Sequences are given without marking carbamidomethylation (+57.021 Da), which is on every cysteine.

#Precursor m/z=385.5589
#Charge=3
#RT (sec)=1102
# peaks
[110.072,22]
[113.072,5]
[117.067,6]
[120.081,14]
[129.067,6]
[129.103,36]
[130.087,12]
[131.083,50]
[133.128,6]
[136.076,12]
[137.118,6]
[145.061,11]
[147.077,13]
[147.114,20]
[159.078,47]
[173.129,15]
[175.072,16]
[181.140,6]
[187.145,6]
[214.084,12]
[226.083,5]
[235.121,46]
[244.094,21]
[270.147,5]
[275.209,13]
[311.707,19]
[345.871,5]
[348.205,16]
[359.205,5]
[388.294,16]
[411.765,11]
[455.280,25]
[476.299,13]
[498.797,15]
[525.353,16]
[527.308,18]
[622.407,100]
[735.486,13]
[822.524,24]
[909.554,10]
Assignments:
* 147.114 = y1+ +K
* 275.209 = y2+ +K
* 388.294 = y3+ +L
* 525.353 = y4+ +H
* 622.407 = y5+ +P
* 311.707 = y5++
* 735.486 = y6+ +L
* 822.524 = y7+ +S
* 411.765 = y7++
* 909.554 = y8+ +S
* 455.280 = y8++
* 498.797 = y9++ +S
* 527.308 = y10++ +G
* 159.078 = b2+ +TG
* 129.103 = y1-H2O+
* 130.087 = y1-NH3+
* 131.083 = a2+
* 117.067 = GS-CO internal
* 145.061 = GS internal
* 147.077 = SS-CO internal
* 175.072 = SS internal
* 235.121 = PH internal
* 348.205 = LPH internal
* 476.299 = PHLK internal
* 110.072 = H immonium
Sequences that fit: {"TGSSSLPHLKK": "firm"}
Formula: C50H87N15O16; Error: +8.1 ppm; Explained intensity: 82%; Bonds covered: 10 of 10; Protein: Phosphatidylinositol 3,4,5-trisphosphate 5-phosphatase 1 (INPP5D, Q92835); Location: 201-211; Order not fixed by the main ion series: none

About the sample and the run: The sample comes from Homo sapiens. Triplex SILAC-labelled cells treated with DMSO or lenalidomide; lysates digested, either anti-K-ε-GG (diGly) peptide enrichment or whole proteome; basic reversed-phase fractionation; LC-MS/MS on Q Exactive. Conditions of this sample: extract: whole proteome; method: triplex SILAC (light/medium/heavy), basic reversed-phase fractionation, Q Exactive; silac mix: light DMSO, medium lenalidomide 1 uM, heavy lenalidomide 10 uM; fraction: 21. The peptides come from proteins digested with trypsin. For these spectra the fragmentation method was HCD.